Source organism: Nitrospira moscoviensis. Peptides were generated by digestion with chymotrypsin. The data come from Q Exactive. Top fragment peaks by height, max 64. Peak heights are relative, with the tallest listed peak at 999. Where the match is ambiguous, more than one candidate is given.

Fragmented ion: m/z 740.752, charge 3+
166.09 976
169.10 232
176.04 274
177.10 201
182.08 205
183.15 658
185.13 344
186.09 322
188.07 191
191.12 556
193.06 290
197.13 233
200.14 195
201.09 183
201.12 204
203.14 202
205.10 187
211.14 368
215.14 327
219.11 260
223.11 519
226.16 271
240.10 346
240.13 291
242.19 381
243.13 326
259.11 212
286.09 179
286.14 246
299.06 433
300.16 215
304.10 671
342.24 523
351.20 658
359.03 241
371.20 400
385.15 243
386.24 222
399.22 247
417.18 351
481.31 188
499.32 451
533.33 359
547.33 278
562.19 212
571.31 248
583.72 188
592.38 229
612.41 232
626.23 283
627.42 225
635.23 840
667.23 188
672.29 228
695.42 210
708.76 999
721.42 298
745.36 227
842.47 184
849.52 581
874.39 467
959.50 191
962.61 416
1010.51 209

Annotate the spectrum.
ion	m/z
y1	166.09
b2	304.10
y3	351.20
y7	849.52
y2	223.11
b7	874.39
internal IKEK	499.32
y8	962.61
b3	417.18
b2-CH4SO	240.10
y6	721.42
b1	176.04
y5	592.38
b6	745.36
internal KEK	386.24
b9-CH4SO	1010.51
y2-H2O	205.10
b2-H2O	286.09

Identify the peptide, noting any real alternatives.
[Formyl]-M[Oxidation]QIKAEEISAIIKEKIKGF
Confidence: 90%